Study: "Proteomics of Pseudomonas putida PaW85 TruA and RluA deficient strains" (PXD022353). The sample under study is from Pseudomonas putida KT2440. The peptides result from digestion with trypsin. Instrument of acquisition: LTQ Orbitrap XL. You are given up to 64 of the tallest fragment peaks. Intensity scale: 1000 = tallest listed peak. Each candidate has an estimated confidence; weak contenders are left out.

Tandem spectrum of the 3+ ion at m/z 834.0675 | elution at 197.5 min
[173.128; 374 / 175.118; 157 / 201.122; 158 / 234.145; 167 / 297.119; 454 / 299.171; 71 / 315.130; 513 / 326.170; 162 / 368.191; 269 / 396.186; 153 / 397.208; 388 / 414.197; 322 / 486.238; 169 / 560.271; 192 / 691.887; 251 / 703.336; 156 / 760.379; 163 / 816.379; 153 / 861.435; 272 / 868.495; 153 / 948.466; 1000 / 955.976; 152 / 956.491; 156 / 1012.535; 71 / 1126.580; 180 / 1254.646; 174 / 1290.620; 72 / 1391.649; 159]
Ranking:
1. EANVVGGTYAFTDNLSTSLYYSK 0.90
Theoretical neutral mass: 2499.1805 Da; Mass error: +0.0 ppm; Explained intensity: 61%; Bonds covered: 8 of 22; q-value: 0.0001; Species: Pseudomonas putida; Measured neutral mass: 2499.181 Da
Fragment matches: y2 at 234.145 | y3 at 397.208 | y4 at 560.271 | y7 at 861.435 | y8 at 948.466 | y11 at 1290.620 | b3 at 315.130 | b4 at 414.197 | b3-18 at 297.119 | b4-18 at 396.186 | internal LS-28 at 173.128 | internal LS at 201.122